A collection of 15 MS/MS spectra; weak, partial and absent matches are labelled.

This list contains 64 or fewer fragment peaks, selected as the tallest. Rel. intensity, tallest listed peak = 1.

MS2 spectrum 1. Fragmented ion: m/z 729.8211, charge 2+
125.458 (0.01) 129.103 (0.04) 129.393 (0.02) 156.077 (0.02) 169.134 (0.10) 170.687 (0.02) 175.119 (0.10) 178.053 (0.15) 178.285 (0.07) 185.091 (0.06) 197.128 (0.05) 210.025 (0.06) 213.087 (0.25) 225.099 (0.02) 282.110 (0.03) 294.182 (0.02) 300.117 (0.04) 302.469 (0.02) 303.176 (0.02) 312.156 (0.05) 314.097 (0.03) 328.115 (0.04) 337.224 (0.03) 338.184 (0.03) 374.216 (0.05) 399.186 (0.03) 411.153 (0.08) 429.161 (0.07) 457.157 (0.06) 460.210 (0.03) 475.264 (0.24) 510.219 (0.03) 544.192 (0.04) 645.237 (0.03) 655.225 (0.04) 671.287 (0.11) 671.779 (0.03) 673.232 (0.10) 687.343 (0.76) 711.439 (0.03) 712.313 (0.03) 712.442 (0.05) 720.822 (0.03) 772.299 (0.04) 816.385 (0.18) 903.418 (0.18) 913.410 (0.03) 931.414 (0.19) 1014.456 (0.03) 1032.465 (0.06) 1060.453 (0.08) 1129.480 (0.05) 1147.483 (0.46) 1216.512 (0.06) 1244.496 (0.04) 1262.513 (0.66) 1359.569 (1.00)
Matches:
- VPDSES(fo)EPDTAQR - fairly confident, 90%
PTMs: formylation on S6; Precursor mass error: +0.4 ppm; From protein: Ribosomal RNA processing protein 1 homolog B (Rrp1b, Q91YK2); Protein's organism: Mus musculus
Fragment assignments: 169.134 (a2), 175.119 (y1), 185.091 (int(PD-CO)), 197.128 (b2), 213.087 (int(PD)), 282.110 (int(PDS-H2O)), 300.117 (int(PDS)), 303.176 (y2), 312.156 (b3), 374.216 (y3), 399.186 (b4), 429.161 (int(PDSE)), 457.157 (int(S(fo)EPD)), 475.264 (y4), 510.219 (b5-H2O), 544.192 (int(PDSES(fo))), 671.287 (y12-H2O++), 671.779 (y12-NH3++), 673.232 (int(PDSES(fo)E)), 687.343 (y6), 720.822 (precursor-H2O++), 772.299 (b7), 816.385 (y7), 913.410 (y8-H2O), 931.414 (y8), 1060.453 (y9), 1129.480 (y10-H2O), 1147.483 (y10), 1244.496 (y11-H2O), 1262.513 (y11), 1359.569 (y12)

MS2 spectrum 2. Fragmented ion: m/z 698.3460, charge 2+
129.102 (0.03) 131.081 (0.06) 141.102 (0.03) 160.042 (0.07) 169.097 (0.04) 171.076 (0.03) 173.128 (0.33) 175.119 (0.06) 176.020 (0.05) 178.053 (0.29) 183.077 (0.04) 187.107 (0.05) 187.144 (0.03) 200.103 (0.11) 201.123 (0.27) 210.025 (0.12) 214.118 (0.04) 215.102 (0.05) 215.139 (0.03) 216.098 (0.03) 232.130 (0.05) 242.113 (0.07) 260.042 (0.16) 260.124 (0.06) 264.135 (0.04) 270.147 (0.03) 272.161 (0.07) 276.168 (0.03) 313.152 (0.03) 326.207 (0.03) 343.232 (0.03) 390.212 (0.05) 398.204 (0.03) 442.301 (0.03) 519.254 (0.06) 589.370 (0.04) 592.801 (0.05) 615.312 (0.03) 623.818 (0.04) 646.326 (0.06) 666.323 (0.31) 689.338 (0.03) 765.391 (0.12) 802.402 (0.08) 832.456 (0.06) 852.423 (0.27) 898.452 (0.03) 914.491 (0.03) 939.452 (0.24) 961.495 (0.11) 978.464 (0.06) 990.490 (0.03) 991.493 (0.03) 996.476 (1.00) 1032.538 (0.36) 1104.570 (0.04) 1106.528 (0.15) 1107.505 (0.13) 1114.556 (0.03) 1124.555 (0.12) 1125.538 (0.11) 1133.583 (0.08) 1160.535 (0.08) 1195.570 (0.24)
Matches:
- SLAQGSSVFENTR - confident, 99%
PTMs: none; Precursor mass error: -1.1 ppm; From protein: Ribosomal biogenesis protein LAS1L (Las1l, A2BE28); Protein's organism: Mus musculus
Fragment assignments: 169.097 (int(SV-H2O)), 173.128 (a2), 175.119 (y1), 187.107 (int(SV)), 200.103 (int(AQ)), 201.123 (b2), 216.098 (int(NT)), 272.161 (b3), 276.168 (y2), 390.212 (y3), 519.254 (y4), 646.326 (y12-NH3++), 666.323 (y5), 689.338 (precursor-H2O++), 765.391 (y6), 852.423 (y7), 939.452 (y8), 978.464 (y9-H2O), 996.476 (y9), 1106.528 (y10-H2O), 1107.505 (y10-NH3), 1195.570 (y11)

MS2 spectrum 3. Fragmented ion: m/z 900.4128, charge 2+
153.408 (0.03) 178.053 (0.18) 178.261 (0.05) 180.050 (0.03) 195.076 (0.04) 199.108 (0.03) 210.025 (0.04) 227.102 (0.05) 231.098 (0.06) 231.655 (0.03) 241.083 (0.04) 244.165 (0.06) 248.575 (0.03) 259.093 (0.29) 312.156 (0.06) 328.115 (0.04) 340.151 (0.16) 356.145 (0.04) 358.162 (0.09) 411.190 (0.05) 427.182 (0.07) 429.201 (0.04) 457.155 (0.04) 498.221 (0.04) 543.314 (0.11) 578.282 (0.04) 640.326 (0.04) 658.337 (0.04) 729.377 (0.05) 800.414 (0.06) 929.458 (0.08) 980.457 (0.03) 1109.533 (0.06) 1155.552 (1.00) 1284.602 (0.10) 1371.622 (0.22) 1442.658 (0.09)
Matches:
- EEVASEPEEAAS(fo)PTTPK - fairly confident, 85%
PTMs: formylation on S12; Precursor mass error: +0.1 ppm; From protein: Nucleolar protein 56 (Nop56, Q9D6Z1); Protein's organism: Mus musculus
Fragment assignments: 199.108 (int(PT)), 227.102 (int(EP)), 231.098 (a2), 241.083 (b2-H2O), 244.165 (y2), 259.093 (b2), 340.151 (b3-H2O), 356.145 (int(EPE)), 358.162 (b3), 411.190 (b4-H2O), 427.182 (int(PEEA)), 429.201 (b4), 498.221 (b5-H2O), 543.314 (y5), 578.282 (y11++), 640.326 (y6-H2O), 658.337 (y6), 729.377 (y7), 800.414 (y8), 929.458 (y9), 1155.552 (y11), 1284.602 (y12), 1371.622 (y13), 1442.658 (y14)

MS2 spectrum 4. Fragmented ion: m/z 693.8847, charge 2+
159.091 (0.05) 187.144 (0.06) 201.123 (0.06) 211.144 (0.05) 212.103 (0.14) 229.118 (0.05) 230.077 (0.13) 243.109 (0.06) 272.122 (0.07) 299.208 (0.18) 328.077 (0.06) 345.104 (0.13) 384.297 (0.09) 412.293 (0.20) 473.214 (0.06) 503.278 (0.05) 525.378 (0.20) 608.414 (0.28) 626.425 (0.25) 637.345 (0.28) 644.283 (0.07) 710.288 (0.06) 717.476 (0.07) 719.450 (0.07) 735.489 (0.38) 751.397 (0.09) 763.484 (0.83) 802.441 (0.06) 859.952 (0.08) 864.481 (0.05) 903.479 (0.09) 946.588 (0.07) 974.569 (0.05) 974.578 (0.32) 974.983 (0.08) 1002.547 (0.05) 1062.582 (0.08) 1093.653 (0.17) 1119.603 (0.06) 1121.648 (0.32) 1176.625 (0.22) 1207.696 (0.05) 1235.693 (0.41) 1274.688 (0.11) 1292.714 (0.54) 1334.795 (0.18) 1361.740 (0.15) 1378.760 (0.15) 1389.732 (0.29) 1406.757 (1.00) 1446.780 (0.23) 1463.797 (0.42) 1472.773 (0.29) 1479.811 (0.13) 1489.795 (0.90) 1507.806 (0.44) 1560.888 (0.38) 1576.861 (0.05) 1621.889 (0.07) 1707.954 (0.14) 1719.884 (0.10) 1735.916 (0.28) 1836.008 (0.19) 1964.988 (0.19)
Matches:
- LPGGPTLTFQIS(fo)K - doubtful, 35%
Fragment assignments: 211.144 (b2), 503.278 (y4), 637.345 (y12++), 751.397 (y6), 864.481 (y7), 1062.582 (y9), 1119.603 (y10), 1176.625 (y11)

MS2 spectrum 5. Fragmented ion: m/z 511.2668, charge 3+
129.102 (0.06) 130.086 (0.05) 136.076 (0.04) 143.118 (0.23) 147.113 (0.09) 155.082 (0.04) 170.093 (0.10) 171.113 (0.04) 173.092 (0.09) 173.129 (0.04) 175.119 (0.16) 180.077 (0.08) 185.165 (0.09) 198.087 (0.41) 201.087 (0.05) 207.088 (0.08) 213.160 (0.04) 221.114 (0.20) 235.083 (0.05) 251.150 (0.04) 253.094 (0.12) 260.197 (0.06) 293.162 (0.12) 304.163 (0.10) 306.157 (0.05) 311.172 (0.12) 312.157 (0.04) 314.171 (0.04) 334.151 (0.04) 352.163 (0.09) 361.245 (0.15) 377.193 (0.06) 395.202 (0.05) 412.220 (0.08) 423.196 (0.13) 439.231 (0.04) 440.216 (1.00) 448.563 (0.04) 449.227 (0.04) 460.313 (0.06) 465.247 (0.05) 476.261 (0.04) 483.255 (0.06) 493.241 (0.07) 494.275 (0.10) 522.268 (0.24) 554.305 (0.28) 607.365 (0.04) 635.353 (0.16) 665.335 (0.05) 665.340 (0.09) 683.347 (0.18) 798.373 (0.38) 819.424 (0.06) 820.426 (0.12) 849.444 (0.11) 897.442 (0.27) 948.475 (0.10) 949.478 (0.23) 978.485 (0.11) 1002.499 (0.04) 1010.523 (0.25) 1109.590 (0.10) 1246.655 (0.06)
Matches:
- GIS(fo)HVIVDEIHER - fairly confident, 85%
PTMs: formylation on S3; Precursor mass error: -0.3 ppm; From protein: ATP-dependent RNA helicase A (Dhx9, O70133); Protein's organism: Mus musculus
Fragment assignments: 143.118 (a2), 171.113 (b2), 175.119 (y1), 185.165 (int(VI-CO)), 213.160 (int(VI)), 221.114 (y3++), 235.083 (int(S(fo)H-H2O)), 251.150 (int(IH)), 253.094 (int(S(fo)H)), 304.163 (y2), 334.151 (int(S(fo)HV-H2O)), 352.163 (int(S(fo)HV)), 395.202 (a4), 423.196 (b4), 440.216 (y7-H2O++), 449.227 (y7++), 465.247 (int(IS(fo)HV)), 494.275 (a5), 522.268 (b5), 554.305 (y4), 635.353 (b6), 665.335 (y5-H2O), 683.347 (y5), 798.373 (y6), 849.444 (b8), 897.442 (y7), 978.485 (b9), 1010.523 (y8), 1109.590 (y9), 1246.655 (y10)

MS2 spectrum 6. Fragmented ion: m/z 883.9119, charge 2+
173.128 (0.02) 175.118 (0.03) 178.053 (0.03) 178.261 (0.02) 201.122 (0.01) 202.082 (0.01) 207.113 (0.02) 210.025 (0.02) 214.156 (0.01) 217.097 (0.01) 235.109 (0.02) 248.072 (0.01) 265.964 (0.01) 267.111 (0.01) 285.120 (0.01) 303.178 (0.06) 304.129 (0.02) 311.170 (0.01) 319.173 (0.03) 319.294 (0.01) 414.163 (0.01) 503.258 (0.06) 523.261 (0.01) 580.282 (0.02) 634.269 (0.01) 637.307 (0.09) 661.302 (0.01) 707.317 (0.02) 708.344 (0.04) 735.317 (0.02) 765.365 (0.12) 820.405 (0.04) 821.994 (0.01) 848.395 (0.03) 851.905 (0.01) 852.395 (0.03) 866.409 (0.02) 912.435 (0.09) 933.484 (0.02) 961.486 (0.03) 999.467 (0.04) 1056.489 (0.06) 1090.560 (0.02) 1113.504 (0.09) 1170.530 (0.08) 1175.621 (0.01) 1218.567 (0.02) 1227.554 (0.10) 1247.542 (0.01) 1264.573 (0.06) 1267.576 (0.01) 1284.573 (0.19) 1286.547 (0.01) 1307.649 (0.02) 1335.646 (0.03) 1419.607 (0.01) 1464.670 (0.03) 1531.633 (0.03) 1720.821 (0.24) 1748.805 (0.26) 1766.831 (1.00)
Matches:
- NSTEC(cam)TLILTEGDS(fo)AK - doubtful, 35%
Fragment assignments: 201.122 (y2-NH3), 202.082 (b2), 285.120 (b3-H2O), 414.163 (b4-H2O), 634.269 (y6), 735.317 (y7), 848.395 (y8), 961.486 (y9), 1175.621 (y11), 1335.646 (y12)

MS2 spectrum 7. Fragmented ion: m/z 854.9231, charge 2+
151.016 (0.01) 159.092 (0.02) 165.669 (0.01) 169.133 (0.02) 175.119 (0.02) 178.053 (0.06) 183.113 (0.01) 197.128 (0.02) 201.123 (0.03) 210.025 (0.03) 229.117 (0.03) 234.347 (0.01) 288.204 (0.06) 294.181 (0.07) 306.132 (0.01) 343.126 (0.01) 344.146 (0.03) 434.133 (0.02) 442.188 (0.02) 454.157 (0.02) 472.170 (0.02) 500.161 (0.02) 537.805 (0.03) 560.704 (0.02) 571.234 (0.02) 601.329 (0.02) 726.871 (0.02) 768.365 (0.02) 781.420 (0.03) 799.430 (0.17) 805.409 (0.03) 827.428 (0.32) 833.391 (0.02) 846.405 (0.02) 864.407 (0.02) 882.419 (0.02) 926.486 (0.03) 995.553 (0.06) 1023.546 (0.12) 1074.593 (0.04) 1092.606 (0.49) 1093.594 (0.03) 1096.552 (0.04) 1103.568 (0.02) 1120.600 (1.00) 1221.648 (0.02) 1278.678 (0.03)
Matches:
- VEDSGTPPVPT(fo)PSEIR - leaning, 80%
Fragment assignments: 169.133 (int(PV-CO)), 175.119 (y1), 197.128 (int(PV)), 201.123 (a2), 229.117 (b2), 288.204 (y2), 294.181 (int(PPV)), 344.146 (b3), 571.234 (b6-H2O), 601.329 (y5), 827.428 (y7), 846.405 (precursor-NH3++), 864.407 (b9-H2O), 882.419 (b9), 926.486 (y8), 1023.546 (y9), 1103.568 (y10-NH3), 1120.600 (y10), 1221.648 (y11), 1278.678 (y12)

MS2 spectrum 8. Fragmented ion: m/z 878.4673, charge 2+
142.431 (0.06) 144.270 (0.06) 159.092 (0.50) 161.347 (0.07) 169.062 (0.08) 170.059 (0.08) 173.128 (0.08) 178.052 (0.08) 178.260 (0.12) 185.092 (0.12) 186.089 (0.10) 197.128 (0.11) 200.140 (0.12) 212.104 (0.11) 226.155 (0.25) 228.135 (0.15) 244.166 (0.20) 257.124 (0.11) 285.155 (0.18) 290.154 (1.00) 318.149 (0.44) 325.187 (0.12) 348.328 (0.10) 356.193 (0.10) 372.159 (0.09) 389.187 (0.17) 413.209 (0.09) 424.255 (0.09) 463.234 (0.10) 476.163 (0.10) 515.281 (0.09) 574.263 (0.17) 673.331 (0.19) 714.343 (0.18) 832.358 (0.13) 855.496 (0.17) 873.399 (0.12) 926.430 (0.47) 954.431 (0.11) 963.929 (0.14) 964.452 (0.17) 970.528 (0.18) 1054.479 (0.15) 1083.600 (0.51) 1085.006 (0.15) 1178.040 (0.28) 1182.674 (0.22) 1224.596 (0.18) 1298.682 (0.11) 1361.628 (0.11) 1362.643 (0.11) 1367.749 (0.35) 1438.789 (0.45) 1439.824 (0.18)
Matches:
- (cam)-M(ox)IAGQVLDINLAAEPK - tentative, 60%
Fragment assignments: 186.089 (int(GQ)), 200.140 (int(QV-CO)), 226.155 (y2-H2O), 228.135 (int(QV)), 244.166 (y2), 257.124 (int(AGQ)), 285.155 (int(GQV)), 290.154 (a2), 318.149 (b2), 325.187 (b3-CH4SO), 356.193 (int(AGQV)), 389.187 (b3), 515.281 (y5), 574.263 (b5), 673.331 (b6), 855.496 (y8), 970.528 (y9), 1083.600 (y10), 1182.674 (y11), 1367.749 (y13), 1438.789 (y14)

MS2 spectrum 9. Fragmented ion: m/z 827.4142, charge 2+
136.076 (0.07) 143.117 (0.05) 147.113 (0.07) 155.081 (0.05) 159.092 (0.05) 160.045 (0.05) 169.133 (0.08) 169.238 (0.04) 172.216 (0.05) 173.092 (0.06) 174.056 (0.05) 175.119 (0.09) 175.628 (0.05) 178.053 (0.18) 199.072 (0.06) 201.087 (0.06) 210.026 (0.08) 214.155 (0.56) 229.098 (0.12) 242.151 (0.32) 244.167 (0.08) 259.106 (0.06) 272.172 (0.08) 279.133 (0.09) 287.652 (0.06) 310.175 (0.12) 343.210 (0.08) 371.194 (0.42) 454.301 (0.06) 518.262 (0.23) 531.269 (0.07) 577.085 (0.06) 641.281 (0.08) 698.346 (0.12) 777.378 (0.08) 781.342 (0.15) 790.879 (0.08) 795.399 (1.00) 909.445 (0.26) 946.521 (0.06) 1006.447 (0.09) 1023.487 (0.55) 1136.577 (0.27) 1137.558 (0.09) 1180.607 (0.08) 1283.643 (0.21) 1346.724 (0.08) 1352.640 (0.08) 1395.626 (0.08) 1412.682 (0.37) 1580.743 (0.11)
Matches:
- (cam)-AIEFLNNPPEEAPR - leaning, 70%
Fragment assignments: 173.092 (int(EA-CO)), 175.119 (y1), 201.087 (int(EA)), 214.155 (a2), 242.151 (b2), 272.172 (y2), 343.210 (y3), 371.194 (b3), 518.262 (b4), 698.346 (y6), 795.399 (y7), 909.445 (y8), 1023.487 (y9), 1136.577 (y10), 1283.643 (y11), 1412.682 (y12)

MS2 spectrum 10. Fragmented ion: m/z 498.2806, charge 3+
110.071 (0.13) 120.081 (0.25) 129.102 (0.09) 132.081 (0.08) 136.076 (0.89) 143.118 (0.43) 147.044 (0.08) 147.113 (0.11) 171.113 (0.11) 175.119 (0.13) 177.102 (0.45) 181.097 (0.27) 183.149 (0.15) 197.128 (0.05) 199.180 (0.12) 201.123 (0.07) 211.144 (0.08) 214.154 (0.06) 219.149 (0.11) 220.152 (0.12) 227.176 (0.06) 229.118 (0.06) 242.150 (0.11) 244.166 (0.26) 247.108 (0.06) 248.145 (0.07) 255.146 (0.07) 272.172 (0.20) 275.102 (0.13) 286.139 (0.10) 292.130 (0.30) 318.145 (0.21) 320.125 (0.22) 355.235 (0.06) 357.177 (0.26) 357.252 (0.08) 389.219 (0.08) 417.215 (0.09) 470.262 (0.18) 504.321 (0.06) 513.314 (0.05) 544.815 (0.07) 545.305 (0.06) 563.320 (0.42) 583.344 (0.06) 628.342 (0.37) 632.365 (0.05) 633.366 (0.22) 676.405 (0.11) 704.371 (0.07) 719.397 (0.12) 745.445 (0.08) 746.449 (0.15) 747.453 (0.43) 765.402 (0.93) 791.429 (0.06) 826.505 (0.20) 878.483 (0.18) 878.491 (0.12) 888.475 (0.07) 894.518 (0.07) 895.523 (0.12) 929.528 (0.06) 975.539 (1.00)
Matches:
- YQILPLHS(fo)QIPR - fairly confident, 90%
PTMs: formylation on S8; Precursor mass error: +0.1 ppm; From protein: ATP-dependent RNA helicase A (Dhx9, O70133); Protein's organism: Mus musculus
Fragment assignments: 110.071 (H immonium), 136.076 (Y immonium), 175.119 (y1), 255.146 (y2-NH3), 272.172 (y2), 275.102 (b2-NH3), 292.130 (b2), 355.235 (int(QIL)), 357.177 (int(S(fo)QI)), 513.314 (y4), 544.815 (y9++), 628.342 (y5), 704.371 (int(PLHS(fo)QI)), 765.402 (y6), 878.483 (y7), 975.539 (y8)

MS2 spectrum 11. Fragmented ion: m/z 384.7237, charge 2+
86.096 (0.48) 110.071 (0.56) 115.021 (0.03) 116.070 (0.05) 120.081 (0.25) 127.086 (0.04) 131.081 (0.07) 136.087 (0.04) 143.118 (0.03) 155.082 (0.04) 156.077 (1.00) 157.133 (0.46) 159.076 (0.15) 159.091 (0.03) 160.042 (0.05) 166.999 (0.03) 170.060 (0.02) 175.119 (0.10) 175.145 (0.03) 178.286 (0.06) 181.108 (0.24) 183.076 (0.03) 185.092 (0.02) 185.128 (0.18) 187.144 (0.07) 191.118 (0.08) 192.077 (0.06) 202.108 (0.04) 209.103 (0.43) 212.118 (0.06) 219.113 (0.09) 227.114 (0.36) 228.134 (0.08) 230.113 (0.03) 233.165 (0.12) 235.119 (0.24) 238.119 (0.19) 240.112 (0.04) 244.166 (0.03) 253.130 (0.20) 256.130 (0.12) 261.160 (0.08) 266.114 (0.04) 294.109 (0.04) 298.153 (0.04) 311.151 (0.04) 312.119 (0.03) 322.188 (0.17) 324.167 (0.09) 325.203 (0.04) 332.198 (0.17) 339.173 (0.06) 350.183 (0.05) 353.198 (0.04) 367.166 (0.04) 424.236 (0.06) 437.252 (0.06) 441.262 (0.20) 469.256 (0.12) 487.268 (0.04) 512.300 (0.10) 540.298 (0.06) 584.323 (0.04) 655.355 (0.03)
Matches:
- LAFIAHP - fairly confident, 85%
PTMs: none; Precursor mass error: -0.2 ppm
Fragment assignments: 86.096 (L/I immonium), 110.071 (H immonium), 116.070 (y1), 120.081 (F immonium), 157.133 (a2), 185.128 (b2), 235.119 (y2-H2O), 253.130 (y2), 322.188 (int(IAH)), 324.167 (y3), 332.198 (b3), 437.252 (y4), 469.256 (int(FIAH)), 584.323 (y5), 655.355 (y6)

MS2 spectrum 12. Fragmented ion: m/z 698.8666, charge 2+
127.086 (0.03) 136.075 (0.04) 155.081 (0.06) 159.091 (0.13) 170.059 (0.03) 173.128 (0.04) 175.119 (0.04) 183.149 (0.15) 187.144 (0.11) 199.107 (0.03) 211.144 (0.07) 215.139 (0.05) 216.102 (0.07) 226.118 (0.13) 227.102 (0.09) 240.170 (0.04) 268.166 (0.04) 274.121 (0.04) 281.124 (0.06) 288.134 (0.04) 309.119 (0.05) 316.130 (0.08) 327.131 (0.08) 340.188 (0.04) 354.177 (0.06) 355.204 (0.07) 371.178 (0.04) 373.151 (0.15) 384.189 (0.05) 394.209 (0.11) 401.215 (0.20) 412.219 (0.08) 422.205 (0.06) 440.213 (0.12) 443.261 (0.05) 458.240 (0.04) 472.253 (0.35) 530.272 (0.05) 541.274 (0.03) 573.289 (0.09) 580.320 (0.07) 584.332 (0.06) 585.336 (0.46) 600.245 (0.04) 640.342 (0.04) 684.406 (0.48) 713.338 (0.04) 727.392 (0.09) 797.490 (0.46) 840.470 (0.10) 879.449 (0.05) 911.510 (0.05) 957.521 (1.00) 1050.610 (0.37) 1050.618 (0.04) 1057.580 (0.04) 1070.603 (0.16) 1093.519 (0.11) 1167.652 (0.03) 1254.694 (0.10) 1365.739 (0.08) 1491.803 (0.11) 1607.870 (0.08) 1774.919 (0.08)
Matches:
- GDGPIC(cam)LVLAPT(fo)R - fairly confident, 90%
PTMs: carbamidomethylation on C6 and formylation on T12; Precursor mass error: +0.4 ppm
Fragment assignments: 127.086 (int(GP-CO)), 155.081 (int(GP)), 175.119 (y1), 183.149 (int(PI-CO)), 199.107 (int(PT(fo)-CO)), 211.144 (int(PI)), 227.102 (int(PT(fo))), 268.166 (int(GPI)), 274.121 (int(IC(cam))), 309.119 (b4-H2O), 327.131 (b4), 371.178 (int(PIC(cam))), 384.189 (y3-NH3), 401.215 (y3), 412.219 (a5), 422.205 (b5-H2O), 440.213 (b5), 472.253 (y4), 584.332 (y10++), 585.336 (y5), 600.245 (b6), 684.406 (y6), 797.490 (y7), 957.521 (y8), 1070.603 (y9), 1167.652 (y10)

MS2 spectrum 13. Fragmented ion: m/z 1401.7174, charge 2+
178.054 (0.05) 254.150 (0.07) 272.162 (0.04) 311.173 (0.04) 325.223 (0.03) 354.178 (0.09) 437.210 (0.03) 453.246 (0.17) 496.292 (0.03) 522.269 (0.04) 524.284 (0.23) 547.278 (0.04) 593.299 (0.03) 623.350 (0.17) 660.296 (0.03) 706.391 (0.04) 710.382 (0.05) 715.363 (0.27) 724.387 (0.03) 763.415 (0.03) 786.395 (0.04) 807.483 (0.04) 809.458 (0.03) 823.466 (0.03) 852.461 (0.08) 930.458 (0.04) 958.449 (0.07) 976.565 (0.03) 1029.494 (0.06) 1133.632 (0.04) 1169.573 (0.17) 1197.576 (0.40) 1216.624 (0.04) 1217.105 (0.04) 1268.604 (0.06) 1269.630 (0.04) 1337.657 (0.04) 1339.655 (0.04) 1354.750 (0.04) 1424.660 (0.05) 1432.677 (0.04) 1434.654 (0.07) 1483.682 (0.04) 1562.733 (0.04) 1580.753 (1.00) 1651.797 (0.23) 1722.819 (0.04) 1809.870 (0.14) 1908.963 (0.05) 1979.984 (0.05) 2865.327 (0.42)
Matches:
- LASVPAGGAVAVSAAPGSAAPAAGS(fo)APAAAEEK - fairly confident, 85%
PTMs: formylation on S25; Precursor mass error: +0.2 ppm
Fragment assignments: 254.150 (b3-H2O), 272.162 (b3), 311.173 (int(AAPA)), 354.178 (int(PAGGA)), 453.246 (int(PAGGAV)), 547.278 (y5), 706.391 (b9-H2O), 715.363 (y7), 724.387 (b9), 786.395 (y8), 823.466 (b10), 958.449 (y10), 1029.494 (y11), 1133.632 (b14-H2O), 1197.576 (y13), 1216.624 (y29++), 1268.604 (y14), 1339.655 (y15), 1483.682 (y17), 1562.733 (y18-H2O), 1580.753 (y18), 1651.797 (y19), 1722.819 (y20), 1809.870 (y21), 1908.963 (y22), 1979.984 (y23)

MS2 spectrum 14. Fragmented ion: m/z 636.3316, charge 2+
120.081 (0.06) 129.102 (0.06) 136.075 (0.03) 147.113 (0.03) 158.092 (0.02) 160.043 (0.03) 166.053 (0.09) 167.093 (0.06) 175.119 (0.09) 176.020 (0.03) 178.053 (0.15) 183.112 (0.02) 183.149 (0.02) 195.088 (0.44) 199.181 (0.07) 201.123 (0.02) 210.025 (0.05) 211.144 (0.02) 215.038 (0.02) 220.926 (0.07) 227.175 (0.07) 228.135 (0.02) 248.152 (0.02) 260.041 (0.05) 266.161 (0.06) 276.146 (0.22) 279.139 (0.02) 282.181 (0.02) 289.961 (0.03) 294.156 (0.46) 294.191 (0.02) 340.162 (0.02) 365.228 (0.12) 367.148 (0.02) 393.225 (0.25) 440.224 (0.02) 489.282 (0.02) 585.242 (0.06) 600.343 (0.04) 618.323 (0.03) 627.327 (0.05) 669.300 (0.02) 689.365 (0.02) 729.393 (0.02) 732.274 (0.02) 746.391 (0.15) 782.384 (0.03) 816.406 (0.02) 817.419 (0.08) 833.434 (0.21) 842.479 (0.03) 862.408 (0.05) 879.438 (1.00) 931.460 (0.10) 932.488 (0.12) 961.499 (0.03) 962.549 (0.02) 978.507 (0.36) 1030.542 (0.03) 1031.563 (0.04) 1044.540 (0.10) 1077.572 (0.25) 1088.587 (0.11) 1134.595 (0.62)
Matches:
- HGVVPLAT(fo)YMR - leaning, 80%
Fragment assignments: 136.075 (Y immonium), 158.092 (y1-NH3), 167.093 (a2), 175.119 (y1), 183.149 (int(PL-CO)), 195.088 (b2), 211.144 (int(PL)), 266.161 (a3), 276.146 (b3-H2O), 282.181 (int(PLA)), 294.156 (b3), 365.228 (a4), 393.225 (b4), 440.224 (y7++), 627.327 (precursor-H2O++), 669.300 (y5), 782.384 (y6), 862.408 (y7-NH3), 879.438 (y7), 978.507 (y8), 1077.572 (y9), 1134.595 (y10)

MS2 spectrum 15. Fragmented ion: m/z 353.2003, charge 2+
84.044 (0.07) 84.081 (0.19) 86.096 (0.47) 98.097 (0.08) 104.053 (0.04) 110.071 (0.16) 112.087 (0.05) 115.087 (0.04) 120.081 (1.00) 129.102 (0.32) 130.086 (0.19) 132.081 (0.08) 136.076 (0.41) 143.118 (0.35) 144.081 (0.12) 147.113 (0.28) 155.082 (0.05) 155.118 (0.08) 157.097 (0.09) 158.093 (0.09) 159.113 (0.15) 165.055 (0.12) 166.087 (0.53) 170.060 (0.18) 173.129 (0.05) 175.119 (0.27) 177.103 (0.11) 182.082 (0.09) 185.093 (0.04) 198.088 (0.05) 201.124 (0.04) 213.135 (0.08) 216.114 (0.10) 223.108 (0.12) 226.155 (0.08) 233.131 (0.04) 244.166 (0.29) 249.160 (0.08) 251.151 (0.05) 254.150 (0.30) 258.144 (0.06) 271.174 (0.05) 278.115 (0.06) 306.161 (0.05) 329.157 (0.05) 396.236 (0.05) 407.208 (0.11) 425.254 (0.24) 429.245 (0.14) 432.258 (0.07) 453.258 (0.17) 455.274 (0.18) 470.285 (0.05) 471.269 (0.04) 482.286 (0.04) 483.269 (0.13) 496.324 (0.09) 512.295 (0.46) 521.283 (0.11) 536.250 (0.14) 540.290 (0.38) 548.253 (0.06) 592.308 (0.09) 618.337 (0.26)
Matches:
- IYGGAPK - leaning, 70%
Fragment assignments: 84.081 (K-NH3 immonium), 86.096 (L/I immonium), 129.102 (y1-H2O), 130.086 (y1-NH3), 136.076 (Y immonium), 147.113 (y1), 226.155 (y2-H2O), 244.166 (y2), 249.160 (a2), 429.245 (y5), 592.308 (y6)

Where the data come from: Species sampled: Mus musculus. Enzyme used for proteolysis: trypsin. Spectra from Orbitrap Fusion Lumos. Fragments with a clear isotope pattern were recalculated as singly charged ions.